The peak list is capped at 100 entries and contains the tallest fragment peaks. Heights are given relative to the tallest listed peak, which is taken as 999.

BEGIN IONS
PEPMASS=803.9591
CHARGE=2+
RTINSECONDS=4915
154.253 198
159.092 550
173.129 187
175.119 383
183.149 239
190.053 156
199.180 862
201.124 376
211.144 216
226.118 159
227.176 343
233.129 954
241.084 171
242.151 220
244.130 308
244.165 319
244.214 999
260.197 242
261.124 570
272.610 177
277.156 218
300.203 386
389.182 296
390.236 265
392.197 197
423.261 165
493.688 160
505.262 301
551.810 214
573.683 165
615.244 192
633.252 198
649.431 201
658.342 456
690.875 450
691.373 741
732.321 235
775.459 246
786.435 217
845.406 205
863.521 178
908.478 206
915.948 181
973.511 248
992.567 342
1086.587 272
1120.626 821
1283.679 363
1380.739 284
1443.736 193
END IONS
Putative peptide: LIPYQEDVILYLK [99%]
Formula: C78H123N15O21
Share of listed intensity explained: 38%
Bonds covered: 8 of 12
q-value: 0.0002
Protein: Soluble calcium-activated nucleotidase 1, putative (EHI_103690, C4LVL3)
Neutral mass: 1605.904 Da
Peak labels: 199.180 is a(2); 1120.626 is y(9); 691.373 is y(11)++ iso1; 690.875 is y(11)++; 1283.679 is y(10); 227.176 is b(2); 992.567 is y(8); 389.182 is internal PYQ; 1380.739 is y(11); 390.236 is internal ILY; 260.197 is y(2); 732.321 is internal PYQEDV; 551.810 is y(9)-H2O++; 649.431 is y(5); 633.252 is internal PYQED; 863.521 is y(7); 423.261 is y(3)

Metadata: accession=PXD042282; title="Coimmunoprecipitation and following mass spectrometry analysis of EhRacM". In terms of species, the sample is from Entamoeba histolytica HM-1:IMSS. The sample: strain: HM-1:IMSS; material: trophozoites; genotype: HA-EhRacM overexpression; treatment: DSP crosslinking; medium: BIS medium; extract: anti-HA co-immunoprecipitation eluate. Proteins were subjected to digestion with trypsin. Instrument for these spectra: Orbitrap Fusion Lumos.